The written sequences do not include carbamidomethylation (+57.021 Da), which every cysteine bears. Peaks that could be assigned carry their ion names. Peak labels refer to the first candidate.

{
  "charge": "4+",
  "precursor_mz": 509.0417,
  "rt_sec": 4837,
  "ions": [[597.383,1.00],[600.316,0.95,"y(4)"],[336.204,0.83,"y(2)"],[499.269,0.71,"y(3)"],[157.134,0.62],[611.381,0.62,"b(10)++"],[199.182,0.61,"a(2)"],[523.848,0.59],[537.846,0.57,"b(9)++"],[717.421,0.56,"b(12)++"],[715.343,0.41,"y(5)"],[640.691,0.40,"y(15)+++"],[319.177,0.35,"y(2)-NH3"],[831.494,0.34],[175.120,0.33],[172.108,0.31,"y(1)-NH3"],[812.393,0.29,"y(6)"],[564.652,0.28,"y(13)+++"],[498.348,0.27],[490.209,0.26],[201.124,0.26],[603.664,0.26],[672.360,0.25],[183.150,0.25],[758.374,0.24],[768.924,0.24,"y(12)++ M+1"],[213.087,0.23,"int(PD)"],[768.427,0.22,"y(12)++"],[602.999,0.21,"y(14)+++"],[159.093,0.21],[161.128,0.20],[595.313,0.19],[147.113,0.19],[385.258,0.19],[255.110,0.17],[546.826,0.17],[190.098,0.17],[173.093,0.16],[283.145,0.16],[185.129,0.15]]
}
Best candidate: LIDRPIRPLFPDTYFR(me)
Chance of being right: 80%

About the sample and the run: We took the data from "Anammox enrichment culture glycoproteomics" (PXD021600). Species in the dataset: Candidatus Kuenenia stuttgartensis and Candidatus Brocadia sapporoensis. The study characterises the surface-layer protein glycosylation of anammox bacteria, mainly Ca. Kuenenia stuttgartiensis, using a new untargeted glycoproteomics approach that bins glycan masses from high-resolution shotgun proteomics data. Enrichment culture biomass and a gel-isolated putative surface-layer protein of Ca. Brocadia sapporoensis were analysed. Sample conditions: material: enrichment culture biomass. Enzyme: trypsin. Tandem mass spectra were obtained on Q Exactive by means of HCD fragmentation.